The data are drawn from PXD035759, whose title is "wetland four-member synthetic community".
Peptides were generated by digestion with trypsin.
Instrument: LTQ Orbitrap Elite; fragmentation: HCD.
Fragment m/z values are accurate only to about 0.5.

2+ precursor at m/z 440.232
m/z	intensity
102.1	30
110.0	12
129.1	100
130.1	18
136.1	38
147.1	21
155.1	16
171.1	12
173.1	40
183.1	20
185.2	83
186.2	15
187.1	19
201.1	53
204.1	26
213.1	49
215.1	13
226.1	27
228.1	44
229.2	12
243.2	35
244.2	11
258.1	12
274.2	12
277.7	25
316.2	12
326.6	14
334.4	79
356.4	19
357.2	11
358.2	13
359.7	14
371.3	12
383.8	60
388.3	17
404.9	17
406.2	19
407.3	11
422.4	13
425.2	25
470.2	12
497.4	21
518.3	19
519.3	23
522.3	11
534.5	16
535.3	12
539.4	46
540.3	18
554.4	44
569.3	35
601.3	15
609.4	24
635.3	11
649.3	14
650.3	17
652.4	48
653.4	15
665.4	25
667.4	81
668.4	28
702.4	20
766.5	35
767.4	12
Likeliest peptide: AGVINKYD (0.60); else INLNDYK (0.40)
Another sequence also explains some of the peaks.
Annotated peaks for the leading candidate:
129.1 b2
136.1 Imm-Y
228.1 b3
404.9 y7^2+
425.2 y3
522.3 y4-17
539.4 y4
540.3 y4 13C
635.3 y5-17
652.4 y5
653.4 y5 13C